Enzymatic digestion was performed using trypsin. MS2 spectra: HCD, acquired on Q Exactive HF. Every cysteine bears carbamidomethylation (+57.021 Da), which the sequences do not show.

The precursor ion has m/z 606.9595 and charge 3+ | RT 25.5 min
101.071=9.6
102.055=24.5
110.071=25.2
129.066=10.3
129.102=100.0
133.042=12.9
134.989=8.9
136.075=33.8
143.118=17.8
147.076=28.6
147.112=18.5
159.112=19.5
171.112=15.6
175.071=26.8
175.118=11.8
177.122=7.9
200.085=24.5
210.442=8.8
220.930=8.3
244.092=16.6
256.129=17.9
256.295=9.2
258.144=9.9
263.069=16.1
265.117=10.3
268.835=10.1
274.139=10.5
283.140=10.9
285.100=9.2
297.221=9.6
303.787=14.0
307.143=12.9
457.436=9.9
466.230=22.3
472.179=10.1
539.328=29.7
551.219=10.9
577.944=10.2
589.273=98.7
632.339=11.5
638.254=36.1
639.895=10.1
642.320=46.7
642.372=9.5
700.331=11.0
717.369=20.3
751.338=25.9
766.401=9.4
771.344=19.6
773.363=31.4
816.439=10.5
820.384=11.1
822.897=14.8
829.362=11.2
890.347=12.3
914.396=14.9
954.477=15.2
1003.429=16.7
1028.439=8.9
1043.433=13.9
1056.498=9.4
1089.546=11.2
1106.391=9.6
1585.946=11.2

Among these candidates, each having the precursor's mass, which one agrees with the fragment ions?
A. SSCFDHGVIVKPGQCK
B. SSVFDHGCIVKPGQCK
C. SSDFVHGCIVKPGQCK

Candidate B, SSVFDHGCIVKPGQCK. The matched b and y ions number 9 for A, 13 for B and 11 for C.

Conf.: very strong
Annotated peaks: 101.071 [imm Q], 110.071 [imm H], 129.102 [y1-H2O], 133.042 [imm C(cam)], 147.076 [a2], 147.112 [y1], 175.071 [b2], 256.129 [b3-H2O], 274.139 [b3], 283.140 [int. PGQ], 307.143 [y2], 577.944 [y15 3+], 589.273 [y5], 642.320 [y11 2+], 717.369 [y6], 773.363 [y13 2+], 816.439 [y7], 822.897 [y14 2+], 890.347 [b8], 1003.429 [b9], 1089.546 [y9]